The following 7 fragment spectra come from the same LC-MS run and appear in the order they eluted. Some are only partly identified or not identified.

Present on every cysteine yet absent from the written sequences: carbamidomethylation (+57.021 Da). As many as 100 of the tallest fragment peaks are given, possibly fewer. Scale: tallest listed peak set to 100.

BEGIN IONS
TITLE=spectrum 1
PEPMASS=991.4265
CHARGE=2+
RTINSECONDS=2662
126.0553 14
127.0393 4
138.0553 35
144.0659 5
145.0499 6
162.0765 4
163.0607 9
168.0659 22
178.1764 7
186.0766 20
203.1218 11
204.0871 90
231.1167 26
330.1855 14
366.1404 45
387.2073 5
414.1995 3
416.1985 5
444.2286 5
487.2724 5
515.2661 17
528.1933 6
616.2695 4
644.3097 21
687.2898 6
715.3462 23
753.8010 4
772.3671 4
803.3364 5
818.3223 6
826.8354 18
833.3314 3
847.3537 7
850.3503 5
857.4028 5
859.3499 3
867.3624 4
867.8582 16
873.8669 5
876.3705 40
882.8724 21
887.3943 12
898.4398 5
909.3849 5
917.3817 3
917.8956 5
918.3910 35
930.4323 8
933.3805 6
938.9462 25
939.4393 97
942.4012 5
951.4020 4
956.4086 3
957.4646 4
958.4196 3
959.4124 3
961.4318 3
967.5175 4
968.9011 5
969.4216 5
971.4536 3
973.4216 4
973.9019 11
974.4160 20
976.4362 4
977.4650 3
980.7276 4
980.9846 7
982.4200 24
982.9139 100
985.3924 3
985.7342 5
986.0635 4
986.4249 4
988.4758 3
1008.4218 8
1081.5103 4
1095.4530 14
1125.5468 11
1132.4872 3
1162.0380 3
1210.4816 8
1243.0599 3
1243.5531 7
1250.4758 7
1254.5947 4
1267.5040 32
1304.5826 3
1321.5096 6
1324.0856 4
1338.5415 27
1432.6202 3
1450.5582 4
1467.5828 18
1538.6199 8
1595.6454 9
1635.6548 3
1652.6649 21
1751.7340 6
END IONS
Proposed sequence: MVVGGAQAGDSGTYHCTAAE
ID confidence: 90%
Error: +4.0 ppm | From protein: Immunoglobulin superfamily member 8 (Igsf8, Q8R366) | Species: Mus musculus | Neutral mass: 1980.838 Da | Cleavage: one end was not made by the enzyme
Peak assignments:
203.12  a2
231.12  b2
330.19  b3
387.21  b4
444.23  b5
487.27  a6
515.27  b6
818.32  y17-NH3(2+)
826.84  y17(2+)
833.33  y7-H2O
867.36  y18-H2O(2+)
867.86  y18-NH3(2+)
873.87  b18-NH3(2+)
876.37  y18(2+)
909.38  b19-NH3(2+)
917.90  b19(2+)
956.41  b11-NH3
982.42  prec-H2O(2+)
982.91  prec-NH3(2+)
1250.48  y12-H2O
1321.51  y13-H2O
1450.56  y14-NH3
1467.58  y14
1538.62  y15
1595.65  y16
1652.66  y17
1751.73  y18

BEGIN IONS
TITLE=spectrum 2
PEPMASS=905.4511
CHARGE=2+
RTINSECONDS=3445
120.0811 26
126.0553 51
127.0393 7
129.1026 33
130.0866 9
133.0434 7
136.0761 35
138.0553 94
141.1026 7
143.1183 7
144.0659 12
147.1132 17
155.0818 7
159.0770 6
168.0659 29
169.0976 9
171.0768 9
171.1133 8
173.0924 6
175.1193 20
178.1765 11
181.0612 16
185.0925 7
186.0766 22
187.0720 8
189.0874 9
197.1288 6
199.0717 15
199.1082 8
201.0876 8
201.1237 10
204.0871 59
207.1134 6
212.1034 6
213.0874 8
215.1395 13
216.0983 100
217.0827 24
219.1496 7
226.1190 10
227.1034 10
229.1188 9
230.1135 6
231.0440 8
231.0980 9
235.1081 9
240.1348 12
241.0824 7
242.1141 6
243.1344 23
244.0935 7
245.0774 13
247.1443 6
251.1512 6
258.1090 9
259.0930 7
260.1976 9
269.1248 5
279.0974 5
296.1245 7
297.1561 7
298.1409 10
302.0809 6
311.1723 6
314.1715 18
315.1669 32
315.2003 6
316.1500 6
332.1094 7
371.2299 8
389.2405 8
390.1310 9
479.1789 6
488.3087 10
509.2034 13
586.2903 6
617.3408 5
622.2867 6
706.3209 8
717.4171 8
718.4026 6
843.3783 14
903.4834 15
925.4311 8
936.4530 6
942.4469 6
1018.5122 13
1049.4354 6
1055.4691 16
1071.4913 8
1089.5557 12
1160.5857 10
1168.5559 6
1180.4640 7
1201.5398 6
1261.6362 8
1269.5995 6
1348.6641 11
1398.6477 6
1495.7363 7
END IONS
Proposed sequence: SQVFSTAADGQ[Deamidated]TQVEIK
ID confidence: 55%
Alternative assignments: SQVFSTAADGQTQ[Deamidated]VEIK, probability 45%
Neutral mass: 1808.888 Da
Peak assignments for the first candidate:
120.08  imm(F)
129.10  y1-H2O
130.09  y1-NH3
147.11  y1
199.07  b2-NH3
216.10  b2
244.09  int(ADG)
258.11  int(AAD)
260.20  y2
297.16  b3-H2O
298.14  b3-NH3
315.17  b3
371.23  y3-H2O
389.24  y3
488.31  y4
717.42  y6
903.48  y8
1018.51  y9
1089.56  y10
1160.59  y11
1261.64  y12
1348.66  y13
1495.74  y14

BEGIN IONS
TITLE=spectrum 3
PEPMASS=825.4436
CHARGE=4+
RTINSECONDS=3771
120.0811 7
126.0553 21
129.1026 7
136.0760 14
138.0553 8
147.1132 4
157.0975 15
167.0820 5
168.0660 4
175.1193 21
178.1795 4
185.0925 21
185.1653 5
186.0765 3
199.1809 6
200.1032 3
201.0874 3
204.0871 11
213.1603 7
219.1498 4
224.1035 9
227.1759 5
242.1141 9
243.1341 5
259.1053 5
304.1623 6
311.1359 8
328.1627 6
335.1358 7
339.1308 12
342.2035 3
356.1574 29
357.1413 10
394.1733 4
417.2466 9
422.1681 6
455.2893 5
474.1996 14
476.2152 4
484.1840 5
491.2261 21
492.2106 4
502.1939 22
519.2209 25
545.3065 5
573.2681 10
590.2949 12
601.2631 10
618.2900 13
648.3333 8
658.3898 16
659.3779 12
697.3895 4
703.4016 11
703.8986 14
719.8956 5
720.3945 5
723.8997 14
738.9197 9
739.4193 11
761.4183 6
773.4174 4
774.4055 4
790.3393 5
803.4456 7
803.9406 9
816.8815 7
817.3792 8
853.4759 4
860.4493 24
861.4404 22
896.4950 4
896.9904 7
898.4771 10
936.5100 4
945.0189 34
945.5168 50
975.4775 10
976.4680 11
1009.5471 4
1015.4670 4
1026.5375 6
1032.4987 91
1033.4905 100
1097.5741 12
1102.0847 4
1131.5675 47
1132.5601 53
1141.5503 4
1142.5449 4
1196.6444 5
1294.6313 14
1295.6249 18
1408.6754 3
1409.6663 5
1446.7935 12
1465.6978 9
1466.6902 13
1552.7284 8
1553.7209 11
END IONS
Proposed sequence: ILAAQ[Deamidated]AQLSAQGGAQPSVEAPAPPRPTATQ[Deamidated]LTR
ID confidence: 40%
Alternative assignments: ILAAQAQ[Deamidated]LSAQGGAQPSVEAPAPPRPTATQ[Deamidated]LTR, probability 35%; ILAAQAQLSAQ[Deamidated]GGAQPSVEAPAPPRPTATQ[Deamidated]LTR, probability 10%
From protein: Mitochondrial glutamate carrier 1 (Slc25a22, Q9D6M3) | Species: Mus musculus | Neutral mass: 3297.745 Da
Peak assignments for the first candidate:
175.12  y1
199.18  a2
227.18  b2
697.39  b7
703.90  y13(2+)
739.42  y14(2+)
773.42  y7-H2O
774.41  y7-NH3
803.94  y15(2+)
853.48  y16(2+)
896.99  y17(2+)
936.51  y18-H2O(2+)
945.52  y18(2+)
1009.55  y19(2+)
1102.08  y22(2+)

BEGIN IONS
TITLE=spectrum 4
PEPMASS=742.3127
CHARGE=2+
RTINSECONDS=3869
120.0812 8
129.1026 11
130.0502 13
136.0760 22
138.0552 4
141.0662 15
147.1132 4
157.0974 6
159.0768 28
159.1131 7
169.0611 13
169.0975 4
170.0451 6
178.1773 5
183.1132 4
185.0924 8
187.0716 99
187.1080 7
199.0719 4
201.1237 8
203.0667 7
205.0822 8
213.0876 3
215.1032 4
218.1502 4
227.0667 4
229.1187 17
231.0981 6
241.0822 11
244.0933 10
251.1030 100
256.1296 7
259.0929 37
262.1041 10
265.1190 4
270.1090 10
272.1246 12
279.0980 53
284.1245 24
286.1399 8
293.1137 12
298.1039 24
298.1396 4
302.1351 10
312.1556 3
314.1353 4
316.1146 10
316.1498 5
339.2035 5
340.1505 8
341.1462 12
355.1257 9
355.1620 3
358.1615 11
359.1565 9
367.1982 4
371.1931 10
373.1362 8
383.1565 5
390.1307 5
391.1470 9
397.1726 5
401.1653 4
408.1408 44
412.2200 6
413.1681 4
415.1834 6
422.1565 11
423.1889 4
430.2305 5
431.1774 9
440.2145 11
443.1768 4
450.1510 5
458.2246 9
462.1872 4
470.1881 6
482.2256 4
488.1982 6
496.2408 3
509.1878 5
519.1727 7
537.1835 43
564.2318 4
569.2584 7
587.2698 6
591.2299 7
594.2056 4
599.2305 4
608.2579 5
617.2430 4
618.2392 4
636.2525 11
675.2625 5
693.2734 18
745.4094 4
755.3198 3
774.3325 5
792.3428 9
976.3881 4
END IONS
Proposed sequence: DYEEVGVDSVEGEG
ID confidence: 99%
Error: +7.4 ppm | Neutral mass: 1482.611 Da | Cleavage: one end was not made by the enzyme
Peak assignments:
129.10  int(VG-CO)
136.08  imm(Y)
157.10  int(VG)
159.11  int(SV-CO)
169.10  int(SV-H2O)
187.07  y2-H2O
187.11  int(SV)
201.12  int(EV-CO)
203.07  int(DS)
205.08  y2
215.10  int(VD)
229.12  int(EV)
231.10  int(EE-CO)
241.08  int(EE-H2O)
244.09  y3-H2O
251.10  a2
259.09  int(EE)
262.10  y3
265.12  int(YE-CO)
272.12  int(GVD)
279.10  b2
284.12  int(VDS-H2O)
286.14  int(EVG)
293.11  int(YE)
298.10  int(EGE-H2O)
298.14  int(SVE-H2O)
302.14  int(VDS)
316.11  int(EGE)
316.15  int(SVE)
340.15  int(EEV-H2O)
358.16  int(EEV)
359.16  int(GVDS)
371.19  int(VGVD)
373.14  y4-H2O
390.13  b3-H2O
391.15  y4
408.14  b3
415.18  int(EEVG)
422.16  int(YEE)
431.18  int(DSVE)
509.19  a4
519.17  b4-H2O
537.18  b4
608.26  a5
618.24  b5-H2O
636.25  b5
675.26  b6-H2O
693.27  b6
774.33  b7-H2O
792.34  b7
976.39  b9-H2O

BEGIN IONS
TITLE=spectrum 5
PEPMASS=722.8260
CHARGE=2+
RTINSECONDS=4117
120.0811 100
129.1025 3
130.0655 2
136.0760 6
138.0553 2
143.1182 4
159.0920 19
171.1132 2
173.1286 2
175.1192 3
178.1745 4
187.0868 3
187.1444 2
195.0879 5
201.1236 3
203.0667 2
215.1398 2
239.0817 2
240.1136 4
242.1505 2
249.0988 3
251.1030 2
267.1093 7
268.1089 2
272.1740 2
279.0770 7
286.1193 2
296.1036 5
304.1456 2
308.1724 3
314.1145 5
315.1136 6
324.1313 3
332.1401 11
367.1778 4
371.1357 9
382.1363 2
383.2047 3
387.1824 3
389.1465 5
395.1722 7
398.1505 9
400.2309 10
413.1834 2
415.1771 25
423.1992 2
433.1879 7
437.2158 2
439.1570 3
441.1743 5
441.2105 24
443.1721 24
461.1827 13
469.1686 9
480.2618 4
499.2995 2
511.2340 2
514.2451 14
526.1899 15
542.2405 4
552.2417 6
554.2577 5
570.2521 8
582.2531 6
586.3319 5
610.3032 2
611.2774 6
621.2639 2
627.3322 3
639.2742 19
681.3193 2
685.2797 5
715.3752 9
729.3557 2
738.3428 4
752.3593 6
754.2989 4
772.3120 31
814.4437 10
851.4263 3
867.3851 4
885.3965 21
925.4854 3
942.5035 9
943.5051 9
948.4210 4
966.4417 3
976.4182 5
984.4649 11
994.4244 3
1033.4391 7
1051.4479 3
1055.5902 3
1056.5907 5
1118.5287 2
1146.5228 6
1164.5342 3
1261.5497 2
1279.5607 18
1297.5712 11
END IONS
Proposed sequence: unassigned
Neutral mass: 1443.637 Da

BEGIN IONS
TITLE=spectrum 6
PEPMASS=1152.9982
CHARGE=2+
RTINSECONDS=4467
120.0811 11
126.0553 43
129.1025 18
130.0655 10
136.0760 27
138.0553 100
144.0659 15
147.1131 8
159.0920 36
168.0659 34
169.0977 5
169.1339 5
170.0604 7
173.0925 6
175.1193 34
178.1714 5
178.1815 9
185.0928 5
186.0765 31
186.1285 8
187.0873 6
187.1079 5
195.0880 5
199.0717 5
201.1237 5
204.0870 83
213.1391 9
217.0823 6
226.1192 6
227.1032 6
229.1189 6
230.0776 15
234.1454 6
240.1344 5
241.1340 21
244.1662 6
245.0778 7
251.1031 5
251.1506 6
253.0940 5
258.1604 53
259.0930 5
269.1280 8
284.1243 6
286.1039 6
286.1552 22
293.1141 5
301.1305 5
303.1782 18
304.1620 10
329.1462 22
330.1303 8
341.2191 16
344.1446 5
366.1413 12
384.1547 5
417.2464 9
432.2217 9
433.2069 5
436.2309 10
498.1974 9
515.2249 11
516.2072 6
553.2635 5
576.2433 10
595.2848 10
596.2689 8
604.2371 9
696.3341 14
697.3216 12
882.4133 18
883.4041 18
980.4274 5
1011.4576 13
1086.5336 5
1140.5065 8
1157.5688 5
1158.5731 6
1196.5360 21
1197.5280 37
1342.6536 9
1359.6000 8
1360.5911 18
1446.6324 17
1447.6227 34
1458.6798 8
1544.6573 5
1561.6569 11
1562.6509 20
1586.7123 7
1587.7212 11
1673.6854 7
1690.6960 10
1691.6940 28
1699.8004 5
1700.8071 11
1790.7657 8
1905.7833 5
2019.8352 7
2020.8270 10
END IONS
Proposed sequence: WVNDVEDSYGQ[Deamidated]Q[Deamidated]WTYEQR
ID confidence: 95%
Error: +9.2 ppm | From protein: Sodium/potassium-transporting ATPase subunit alpha-1 (Atp1a1, Q8VDN2) | Species: Mus musculus | Neutral mass: 2303.982 Da
Peak assignments:
136.08  imm(Y)
159.09  imm(W)
175.12  y1
258.16  a2
286.16  b2
303.18  y2
329.15  int(VND)
344.14  int(DVE)
432.22  y3
498.20  b4-NH3
515.22  b4
595.28  y4
696.33  y5
882.41  y6
1011.46  y7
1140.51  y8
1197.53  y9
1360.59  y10
1447.62  y11
1544.66  y12-H2O
1562.65  y12
1673.69  y13-H2O
1691.69  y13
1790.77  y14
1905.78  y15
2019.84  y16
2020.83  y16 iso1

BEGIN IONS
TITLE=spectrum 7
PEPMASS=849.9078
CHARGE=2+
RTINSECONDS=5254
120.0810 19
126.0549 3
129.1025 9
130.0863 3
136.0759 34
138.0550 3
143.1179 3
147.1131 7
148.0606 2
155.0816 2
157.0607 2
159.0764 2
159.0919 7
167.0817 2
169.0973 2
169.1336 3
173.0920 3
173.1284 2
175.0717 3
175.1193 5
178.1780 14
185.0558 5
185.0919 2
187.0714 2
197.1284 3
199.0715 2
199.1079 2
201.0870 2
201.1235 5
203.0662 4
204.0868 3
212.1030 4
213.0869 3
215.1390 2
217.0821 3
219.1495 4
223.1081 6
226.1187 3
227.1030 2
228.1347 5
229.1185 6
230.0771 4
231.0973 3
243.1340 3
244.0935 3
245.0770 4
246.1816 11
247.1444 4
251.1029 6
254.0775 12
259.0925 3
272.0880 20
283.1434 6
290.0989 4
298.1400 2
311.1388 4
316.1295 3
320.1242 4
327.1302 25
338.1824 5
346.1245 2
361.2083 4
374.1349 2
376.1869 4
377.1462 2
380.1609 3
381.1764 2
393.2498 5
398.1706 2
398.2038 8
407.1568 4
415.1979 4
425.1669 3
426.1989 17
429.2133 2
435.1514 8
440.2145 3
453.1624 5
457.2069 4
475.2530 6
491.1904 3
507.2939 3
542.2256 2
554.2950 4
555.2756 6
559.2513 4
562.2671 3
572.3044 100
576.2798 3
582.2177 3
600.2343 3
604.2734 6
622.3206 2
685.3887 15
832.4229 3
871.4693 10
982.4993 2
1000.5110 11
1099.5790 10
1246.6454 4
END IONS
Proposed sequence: N[Deamidated]SSYFVEWIPNN[Deamidated]VK
ID confidence: 95%
Error: +4.3 ppm | Neutral mass: 1697.801 Da
Peak assignments:
120.08  imm(F)
129.10  y1-H2O
130.09  y1-NH3
136.08  imm(Y)
147.11  y1
159.09  imm(W)
175.07  a2
185.06  b2-H2O
201.12  int(VE-CO)
203.07  b2
212.10  int(PN)
219.15  int(FV-CO)
223.11  int(SY-CO)
229.12  int(VE)
230.08  int(NN[Deamidated])
246.18  y2
247.14  int(FV)
251.10  int(SY)
272.09  b3-H2O
283.14  int(YF-CO)
290.10  b3
311.14  int(YF)
316.13  int(EW)
327.13  int(PNN[Deamidated])
361.21  y3
376.19  int(FVE)
380.16  int(SYF-H2O)
398.17  int(SYF)
415.20  int(VEW)
425.17  a4
426.20  int(PNN[Deamidated]V)
429.21  int(EWI)
435.15  b4-H2O
440.21  int(IPNN[Deamidated])
453.16  b4
475.25  y4
555.28  y5-NH3
562.27  int(FVEW)
572.30  y5
582.22  b5-H2O
600.23  b5
685.39  y6
871.47  y7
982.50  y8-H2O
1000.51  y8
1099.58  y9
1246.65  y10

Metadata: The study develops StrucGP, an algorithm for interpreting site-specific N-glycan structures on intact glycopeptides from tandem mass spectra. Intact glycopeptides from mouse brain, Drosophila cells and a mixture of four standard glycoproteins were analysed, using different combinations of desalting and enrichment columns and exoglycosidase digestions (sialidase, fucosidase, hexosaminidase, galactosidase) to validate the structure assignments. Conditions of this sample: organism: Mus musculus; material: brain; treatment: sialidase. Proteolytic enzyme: trypsin. Fragmentation: HCD; instrument: Orbitrap Fusion Lumos.